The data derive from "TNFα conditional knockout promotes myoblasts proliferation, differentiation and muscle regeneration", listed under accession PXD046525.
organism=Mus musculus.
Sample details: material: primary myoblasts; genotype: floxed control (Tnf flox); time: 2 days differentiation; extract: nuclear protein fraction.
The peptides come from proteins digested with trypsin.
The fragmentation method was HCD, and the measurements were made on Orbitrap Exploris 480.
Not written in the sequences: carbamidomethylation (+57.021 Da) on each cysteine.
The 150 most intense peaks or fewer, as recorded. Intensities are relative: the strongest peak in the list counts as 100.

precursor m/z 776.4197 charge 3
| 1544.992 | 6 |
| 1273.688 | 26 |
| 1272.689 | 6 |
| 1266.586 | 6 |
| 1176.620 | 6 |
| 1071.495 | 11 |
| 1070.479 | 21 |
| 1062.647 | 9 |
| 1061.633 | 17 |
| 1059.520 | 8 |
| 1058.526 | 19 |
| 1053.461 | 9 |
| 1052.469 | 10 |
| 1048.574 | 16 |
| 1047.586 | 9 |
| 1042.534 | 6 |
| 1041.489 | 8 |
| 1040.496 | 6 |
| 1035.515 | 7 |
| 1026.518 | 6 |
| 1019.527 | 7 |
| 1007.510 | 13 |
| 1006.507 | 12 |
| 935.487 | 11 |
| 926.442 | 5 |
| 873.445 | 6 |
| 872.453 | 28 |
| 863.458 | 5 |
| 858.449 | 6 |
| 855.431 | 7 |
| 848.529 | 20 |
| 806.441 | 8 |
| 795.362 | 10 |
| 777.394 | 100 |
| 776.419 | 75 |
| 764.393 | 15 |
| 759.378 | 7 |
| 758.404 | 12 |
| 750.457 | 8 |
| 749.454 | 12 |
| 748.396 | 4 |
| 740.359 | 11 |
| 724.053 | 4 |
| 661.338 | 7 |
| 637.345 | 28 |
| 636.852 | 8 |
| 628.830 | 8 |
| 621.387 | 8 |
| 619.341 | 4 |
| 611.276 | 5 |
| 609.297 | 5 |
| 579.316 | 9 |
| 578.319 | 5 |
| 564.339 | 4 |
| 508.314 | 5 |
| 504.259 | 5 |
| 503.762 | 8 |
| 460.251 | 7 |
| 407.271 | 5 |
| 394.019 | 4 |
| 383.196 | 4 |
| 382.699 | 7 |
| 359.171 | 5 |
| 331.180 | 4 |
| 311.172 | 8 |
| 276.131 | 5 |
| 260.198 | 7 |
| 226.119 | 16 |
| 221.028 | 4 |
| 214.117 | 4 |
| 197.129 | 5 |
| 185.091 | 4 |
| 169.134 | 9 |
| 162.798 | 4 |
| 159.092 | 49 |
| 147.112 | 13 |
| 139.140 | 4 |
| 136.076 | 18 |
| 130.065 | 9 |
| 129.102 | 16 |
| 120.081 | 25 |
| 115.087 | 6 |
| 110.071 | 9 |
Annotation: 120.08 -> imm(F) | 1070.48 -> b10 | 848.53 -> y7 | 136.08 -> imm(Y) | 1061.63 -> y9 | 129.10 -> y1-H2O | 147.11 -> y1 | 749.45 -> y6 | 740.36 -> b6 | 1052.47 -> b10-H2O | 750.46 -> y6 13C | 311.17 -> PVN internal | 621.39 -> y5 | 260.20 -> y2 | 1266.59 -> b12 | 1026.52 -> y19^2 | 407.27 -> y3 | 926.44 -> b8 | 508.31 -> y4
Interpretation: KFSYVDADGSPVNVVQLTFLK (prob. 99%)
Modified residues: none
Calculated mass: 2326.2209 Da
Error: +7.0 ppm
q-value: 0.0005
Protein: Collagen type V alpha 3 chain (Col5a3, Q9JLI2)
Precursor neutral mass: 2326.237 Da
Order taken from the database: K1-F2, S3-D6, A7-D8, G9-S10, P11-V12, N13-V14
Further peaks fit a co-eluting peptide: KVNESSLNWPQLENIGNFIK (3+, m/z 777.41): 758.40 -> b7 | 1047.59 -> y9 | 1058.53 -> b9 | 1272.69 -> y11